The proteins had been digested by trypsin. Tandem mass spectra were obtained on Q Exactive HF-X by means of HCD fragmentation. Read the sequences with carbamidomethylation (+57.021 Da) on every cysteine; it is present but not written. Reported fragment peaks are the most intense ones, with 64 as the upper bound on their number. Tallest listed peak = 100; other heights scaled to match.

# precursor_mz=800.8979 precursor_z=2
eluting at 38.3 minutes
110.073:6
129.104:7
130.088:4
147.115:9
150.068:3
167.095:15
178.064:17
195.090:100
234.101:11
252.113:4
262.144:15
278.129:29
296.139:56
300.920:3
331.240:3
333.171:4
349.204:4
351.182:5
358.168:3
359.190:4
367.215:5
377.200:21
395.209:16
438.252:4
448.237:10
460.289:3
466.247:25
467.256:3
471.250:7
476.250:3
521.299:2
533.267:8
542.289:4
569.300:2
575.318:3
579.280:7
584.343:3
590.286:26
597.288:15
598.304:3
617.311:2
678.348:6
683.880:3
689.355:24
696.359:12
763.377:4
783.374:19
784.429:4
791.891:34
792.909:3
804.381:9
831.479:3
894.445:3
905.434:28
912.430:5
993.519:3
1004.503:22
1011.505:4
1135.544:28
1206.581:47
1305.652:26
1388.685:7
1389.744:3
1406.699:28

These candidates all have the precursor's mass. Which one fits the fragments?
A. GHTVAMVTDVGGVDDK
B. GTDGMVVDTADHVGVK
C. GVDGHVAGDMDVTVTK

(A)
Matching the b and y ions to the spectrum gives 20 for A, 1 for B and 2 for C.

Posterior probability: 99%
Fragment assignments:
147.115: y1
262.144: y2
533.267: y5
590.286: y6
689.355: y7
804.381: y8
905.434: y9
1004.503: y10
1135.544: y11
1206.581: y12
1305.652: y13
1406.699: y14
195.090: b2
296.139: b3
395.209: b4
466.247: b5
597.288: b6
696.359: b7
912.430: b9
1011.505: b10
129.104: y1-H2O
130.088: y1-NH3
1388.685: y14-H2O
763.377: y15-H2O²⁺
278.129: b3-H2O
377.200: b4-H2O
448.237: b5-H2O
579.280: b6-H2O
678.348: b7-H2O
167.095: a2
367.215: a4
438.252: a5
791.891: precursor-H2O²⁺
110.073: immonium H